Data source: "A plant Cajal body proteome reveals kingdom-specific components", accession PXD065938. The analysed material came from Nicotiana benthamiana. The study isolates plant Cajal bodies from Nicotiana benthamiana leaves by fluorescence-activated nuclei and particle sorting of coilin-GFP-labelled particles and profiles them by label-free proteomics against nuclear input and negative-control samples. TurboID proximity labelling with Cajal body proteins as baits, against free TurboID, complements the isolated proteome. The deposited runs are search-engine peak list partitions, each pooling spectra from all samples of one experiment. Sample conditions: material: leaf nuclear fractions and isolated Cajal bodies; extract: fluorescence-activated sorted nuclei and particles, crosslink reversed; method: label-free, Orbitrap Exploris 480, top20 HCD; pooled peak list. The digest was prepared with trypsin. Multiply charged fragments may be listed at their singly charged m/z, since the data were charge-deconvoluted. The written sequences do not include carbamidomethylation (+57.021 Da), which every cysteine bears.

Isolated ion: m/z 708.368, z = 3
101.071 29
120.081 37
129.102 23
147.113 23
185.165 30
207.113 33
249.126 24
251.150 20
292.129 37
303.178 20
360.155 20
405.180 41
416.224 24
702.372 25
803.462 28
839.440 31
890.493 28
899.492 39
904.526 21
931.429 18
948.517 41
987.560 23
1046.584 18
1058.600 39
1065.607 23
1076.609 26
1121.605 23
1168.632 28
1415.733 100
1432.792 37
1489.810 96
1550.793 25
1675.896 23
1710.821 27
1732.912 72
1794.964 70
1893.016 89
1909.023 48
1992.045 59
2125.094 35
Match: SFGVGWGPNGVLIHSGAPVGSK
P(correct): 0.90
Could also be: none in contention
Molecular formula: C97H147N27O27 | Monoisotopic mass: 2122.0960 Da | Intensity explained: 32% | Cleavages seen: 9 of 21 | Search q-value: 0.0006 | Residues whose order the peaks leave open: S1-G3, P8-V11, S15-S21
Annotated peaks:
| m/z | ion |
|---|---|
| 120.081 | Imm-F |
| 129.102 | y1-H2O |
| 147.113 | y1 |
| 207.113 | a2 |
| 292.129 | b3 |
| 702.372 | y8 |
| 839.440 | y9 |
| 1065.607 | y11 |
| 1432.792 | y15 |
| 1489.810 | y16 |
| 1675.896 | y17 |
| 1732.912 | y18 |